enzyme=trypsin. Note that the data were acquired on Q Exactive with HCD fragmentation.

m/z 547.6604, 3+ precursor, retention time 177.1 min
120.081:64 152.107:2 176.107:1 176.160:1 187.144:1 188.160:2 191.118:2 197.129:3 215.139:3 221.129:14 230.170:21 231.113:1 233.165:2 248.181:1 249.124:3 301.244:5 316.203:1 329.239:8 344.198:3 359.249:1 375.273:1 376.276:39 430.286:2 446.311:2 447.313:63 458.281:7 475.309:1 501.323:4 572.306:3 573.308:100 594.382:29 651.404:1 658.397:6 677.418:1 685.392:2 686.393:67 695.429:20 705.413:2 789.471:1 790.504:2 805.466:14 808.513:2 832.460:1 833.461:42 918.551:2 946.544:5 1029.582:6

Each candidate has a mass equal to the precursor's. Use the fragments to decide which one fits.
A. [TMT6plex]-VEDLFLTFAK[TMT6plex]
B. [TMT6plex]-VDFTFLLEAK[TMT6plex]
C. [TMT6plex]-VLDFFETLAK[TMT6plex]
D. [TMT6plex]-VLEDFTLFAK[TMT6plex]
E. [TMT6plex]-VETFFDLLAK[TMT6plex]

A ([TMT6plex]-VEDLFLTFAK[TMT6plex]). Matched b and y ions by option: 11 for A, 4 for B, 3 for C, 7 for D and 4 for E.

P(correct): 99%
Explained peaks:
immonium F	120.081
int. LT-CO	187.144
int. LT-H2O	197.129
int. LT	215.139
int. TF-CO	221.129
tag ion	230.170
int. TF-H2O	231.113
int. TF	249.124
a(1)+	301.244
b(1)+	329.239
y(1)-NH3+	359.249
y(1)+	376.276
a(2)+	430.286
y(2)+	447.313
b(2)+	458.281
b(3)+	573.308
y(3)+	594.382
a(4)+	658.397
y(4)-H2O+	677.418
b(4)+	686.393
y(4)+	695.429
y(5)-H2O+	790.504
a(5)+	805.466
y(5)+	808.513
b(5)+	833.461
a(6)+	918.551
b(6)+	946.544
b(7)-H2O+	1029.582